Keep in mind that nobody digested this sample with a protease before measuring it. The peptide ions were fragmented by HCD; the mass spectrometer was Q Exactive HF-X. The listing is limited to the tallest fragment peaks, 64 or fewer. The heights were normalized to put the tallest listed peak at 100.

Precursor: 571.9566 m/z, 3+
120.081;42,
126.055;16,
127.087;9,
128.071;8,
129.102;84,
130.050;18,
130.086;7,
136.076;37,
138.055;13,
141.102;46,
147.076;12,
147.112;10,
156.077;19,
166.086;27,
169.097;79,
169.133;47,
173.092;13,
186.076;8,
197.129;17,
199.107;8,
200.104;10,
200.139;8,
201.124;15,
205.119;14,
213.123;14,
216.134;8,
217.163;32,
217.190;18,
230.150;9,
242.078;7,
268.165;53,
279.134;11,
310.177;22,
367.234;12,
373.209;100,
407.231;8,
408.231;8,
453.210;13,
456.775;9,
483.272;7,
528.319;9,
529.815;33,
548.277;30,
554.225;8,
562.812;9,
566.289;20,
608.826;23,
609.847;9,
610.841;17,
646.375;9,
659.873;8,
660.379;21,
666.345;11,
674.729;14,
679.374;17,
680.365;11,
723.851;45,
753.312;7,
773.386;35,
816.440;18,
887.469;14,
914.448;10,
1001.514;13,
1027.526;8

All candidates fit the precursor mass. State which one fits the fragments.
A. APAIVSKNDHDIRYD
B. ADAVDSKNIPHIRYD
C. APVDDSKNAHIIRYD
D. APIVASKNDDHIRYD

It's C: APVDDSKNAHIIRYD. Matched b and y ion counts: 4 for A, 4 for B, 12 for C and 4 for D.

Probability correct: 99%
Marked peaks:
- y3, 453.210
- y4, 566.289
- y5, 679.374
- y6, 816.440
- y7, 887.469
- y8, 1001.514
- y10²⁺, 608.826
- y11²⁺, 666.345
- y12²⁺, 723.851
- y13²⁺, 773.386
- b2, 169.097
- b3, 268.165
- y4-H2O, 548.277
- a2, 141.102
- imm(Y), 136.076